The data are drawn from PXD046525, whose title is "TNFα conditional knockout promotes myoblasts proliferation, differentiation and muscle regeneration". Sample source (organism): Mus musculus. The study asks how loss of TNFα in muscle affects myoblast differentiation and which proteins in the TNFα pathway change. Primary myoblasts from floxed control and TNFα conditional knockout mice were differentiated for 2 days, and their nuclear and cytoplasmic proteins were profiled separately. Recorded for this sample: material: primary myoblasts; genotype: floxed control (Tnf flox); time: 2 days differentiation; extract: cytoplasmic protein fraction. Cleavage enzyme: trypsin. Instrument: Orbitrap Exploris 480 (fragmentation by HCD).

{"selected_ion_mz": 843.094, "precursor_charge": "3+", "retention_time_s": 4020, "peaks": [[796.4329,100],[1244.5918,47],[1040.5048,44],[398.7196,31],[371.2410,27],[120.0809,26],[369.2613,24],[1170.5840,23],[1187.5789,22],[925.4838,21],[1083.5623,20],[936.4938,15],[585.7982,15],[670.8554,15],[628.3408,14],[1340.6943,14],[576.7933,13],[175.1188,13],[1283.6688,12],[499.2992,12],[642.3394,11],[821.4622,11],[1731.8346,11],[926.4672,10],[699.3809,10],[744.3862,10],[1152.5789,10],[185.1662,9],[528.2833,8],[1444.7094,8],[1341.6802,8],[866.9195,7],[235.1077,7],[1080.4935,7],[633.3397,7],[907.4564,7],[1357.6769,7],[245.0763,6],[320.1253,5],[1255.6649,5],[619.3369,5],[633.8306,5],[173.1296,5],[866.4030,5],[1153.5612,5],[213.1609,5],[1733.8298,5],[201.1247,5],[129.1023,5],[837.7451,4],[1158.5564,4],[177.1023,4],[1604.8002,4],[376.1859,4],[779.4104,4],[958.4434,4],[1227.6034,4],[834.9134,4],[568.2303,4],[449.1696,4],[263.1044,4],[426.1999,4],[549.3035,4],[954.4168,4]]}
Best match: VLRPPGGGSN(+0.98)FSLGFDEPAEQPVR (very high, 98%)
Theoretical neutral mass: 2526.2503 Da
Share of listed intensity explained: 86%
From protein: Jupiter microtubule associated homolog 1 (Jpt1, P97825)
Measured neutral mass: 2526.260 Da
Order not fixed by the main ion series: V1-L2, P4-S9, P22-V23
Fragment matches:
ion	m/z
immonium F	120.0809
int. SL-CO	173.1296
y1	175.1188
a2	185.1662
int. SL	201.1247
b2	213.1609
int. FS	235.1077
int. DE	245.0763
int. N(+0.98)F	263.1044
int. GFD	320.1253
b3	369.2613
y3	371.2410
y7²⁺	398.7196
int. PAEQ	426.1999
int. GFDE	449.1696
y4	499.2992
b12-H2O²⁺	576.7933
b12²⁺	585.7982
y5	628.3408
b13-H2O²⁺	633.3397
b13-NH3²⁺	633.8306
b13²⁺	642.3394
b14²⁺	670.8554
y6	699.3809
b15²⁺	744.3862
y7-NH3	779.4104
y7	796.4329
b9	821.4622
y8-H2O	907.4564
y8	925.4838
b10	936.4938
y9	1040.5048
b11	1083.5623
b12-H2O	1152.5789
b12-NH3	1153.5612
b12	1170.5840
y10	1187.5789
y11	1244.5918
b13	1283.6688
b14	1340.6943
y12	1357.6769
y13	1444.7094
b17	1731.8346